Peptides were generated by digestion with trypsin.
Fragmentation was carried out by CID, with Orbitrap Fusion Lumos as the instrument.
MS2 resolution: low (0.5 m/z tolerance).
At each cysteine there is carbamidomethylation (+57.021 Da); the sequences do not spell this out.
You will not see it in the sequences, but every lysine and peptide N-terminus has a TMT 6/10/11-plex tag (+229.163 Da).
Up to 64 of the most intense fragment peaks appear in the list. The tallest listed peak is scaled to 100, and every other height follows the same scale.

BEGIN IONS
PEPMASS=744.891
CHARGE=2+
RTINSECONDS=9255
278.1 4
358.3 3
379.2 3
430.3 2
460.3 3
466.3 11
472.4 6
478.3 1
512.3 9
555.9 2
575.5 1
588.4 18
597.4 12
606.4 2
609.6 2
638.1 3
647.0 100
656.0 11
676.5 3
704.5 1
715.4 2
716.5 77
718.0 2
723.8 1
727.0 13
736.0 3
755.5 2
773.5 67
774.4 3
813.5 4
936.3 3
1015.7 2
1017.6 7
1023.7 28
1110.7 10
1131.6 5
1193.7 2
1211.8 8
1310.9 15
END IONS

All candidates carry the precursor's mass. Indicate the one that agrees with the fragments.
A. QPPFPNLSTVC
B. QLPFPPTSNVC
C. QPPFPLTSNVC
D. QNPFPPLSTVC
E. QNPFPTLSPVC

Candidate D, QNPFPPLSTVC.

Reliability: near certain
What each peak is: b4 716.5, y7 773.5, b7 1023.7, b10 1310.9, y4 466.3, b8 1110.7, b9 1211.8, y9 1017.6, b2 472.4, y10 1131.6, y2 278.1, b5 813.5, y6 676.5, b1 358.3, y3 379.2, precursor-H2O++ 736.0, y7 iso1 774.4, b9-H2O 1193.7, y7-H2O 755.5